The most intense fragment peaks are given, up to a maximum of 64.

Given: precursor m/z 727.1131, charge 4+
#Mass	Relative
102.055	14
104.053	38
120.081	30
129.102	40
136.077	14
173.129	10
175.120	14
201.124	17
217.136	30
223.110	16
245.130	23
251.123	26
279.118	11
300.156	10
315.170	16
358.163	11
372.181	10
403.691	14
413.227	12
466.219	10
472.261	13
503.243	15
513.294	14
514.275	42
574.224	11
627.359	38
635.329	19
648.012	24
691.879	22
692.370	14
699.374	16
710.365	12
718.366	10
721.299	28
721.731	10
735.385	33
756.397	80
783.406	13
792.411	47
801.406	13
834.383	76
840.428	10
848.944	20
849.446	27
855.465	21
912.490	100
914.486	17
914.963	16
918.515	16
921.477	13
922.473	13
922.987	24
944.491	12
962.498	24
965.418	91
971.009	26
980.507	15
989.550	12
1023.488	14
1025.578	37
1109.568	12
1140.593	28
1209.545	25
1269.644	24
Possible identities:
#1 SYADHFLMPFLNSLEDLGVEITTHR	99%
Calculated mass: 2904.4116 Da; Matched intensity: 74%; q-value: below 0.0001; Protein: Lysine--tRNA ligase (lysS, P0CW67); Location: 100-124; Species: Methanococcus maripaludis; Measured neutral mass: 2904.423 Da; Residues whose order the peaks leave open: S1-H5, T23-H24
Marked peaks: 912.49 y8, 965.42 b8, 756.40 y6, 834.38 b7, 792.41 y14++, 514.28 y4, 627.36 y5, 104.05 Imm-M, 1025.58 y9, 735.39 y13++, 120.08 Imm-F, 217.14 internal LM-CO, 1140.59 y10, 721.30 b6, 849.45 y15++ M+1, 971.01 y17++, 1209.55 b10, 962.50 y17-NH3++, 1269.64 y11, 245.13 internal LM, 691.88 y12++, 855.47 y7, 848.94 y15++, 635.33 y11++, 201.12 internal SL, 315.17 internal LNS, 223.11 a2, 136.08 Imm-Y, 513.29 y9++, 102.06 Imm-E, 175.12 y1, 922.47 y16++, 783.41 y14-H2O++, 413.23 y3, 574.22 b5, 358.16 internal LED, 840.43 y15-NH3++, 173.13 internal SL-CO

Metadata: The study covers Nitratidesulfovibrio vulgaris str. Hildenborough and Methanococcus maripaludis S2. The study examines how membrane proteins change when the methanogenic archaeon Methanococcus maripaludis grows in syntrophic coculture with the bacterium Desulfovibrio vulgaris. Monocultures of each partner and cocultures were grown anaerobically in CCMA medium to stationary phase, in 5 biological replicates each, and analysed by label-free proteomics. The sample: treatment: monoculture; material: whole cells; medium: CCMA medium, anaerobic, 37 °C; time: stationary phase. The enzyme used for digestion was trypsin. Recorded with HCD fragmentation (instrument: Orbitrap Exploris 480).